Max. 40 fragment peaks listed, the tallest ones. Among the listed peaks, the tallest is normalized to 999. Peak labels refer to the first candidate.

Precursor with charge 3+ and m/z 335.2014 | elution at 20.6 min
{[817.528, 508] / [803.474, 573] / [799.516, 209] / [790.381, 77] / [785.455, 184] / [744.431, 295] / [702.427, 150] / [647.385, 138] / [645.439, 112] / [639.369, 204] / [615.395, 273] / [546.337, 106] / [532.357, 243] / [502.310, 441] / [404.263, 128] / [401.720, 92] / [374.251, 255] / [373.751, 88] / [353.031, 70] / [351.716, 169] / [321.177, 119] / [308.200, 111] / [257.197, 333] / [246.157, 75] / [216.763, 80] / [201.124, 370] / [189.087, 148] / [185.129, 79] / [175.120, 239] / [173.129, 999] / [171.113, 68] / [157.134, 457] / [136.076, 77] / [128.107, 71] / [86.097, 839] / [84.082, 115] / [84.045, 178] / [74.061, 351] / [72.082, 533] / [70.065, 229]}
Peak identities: y1 +R 175.120, y2 +A 246.157, y3 +K 374.251, y4 +Q 502.310, y5 +I 615.395, y5++ 308.200, y6 +S 702.427, y6++ 351.716, y7 +T 803.474, b2 +TV 201.124, a1 74.061, a2 173.129, internal-TS 189.087, immonium V 72.082, immonium Q-NH3 84.045, immonium K-NH3 84.082, immonium L/I 86.097
What it could be:
- TVTSIQKAR (prob. 99%)
Mods: none | Chemical formula: C42H78N14O14 | From protein: Ribosome quality control complex subunit NEMF (NEMF, O60524) | Protein positions: 514-522 | Organism: Homo sapiens | Order not fixed by the main ion series: T1-V2

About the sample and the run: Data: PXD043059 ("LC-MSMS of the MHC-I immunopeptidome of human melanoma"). This sample is of Homo sapiens origin. Sample conditions: extract: MHC class I immunoprecipitated peptides. No enzymatic digestion preceded the measurement of these peptides. Instrument of acquisition: orbitrap.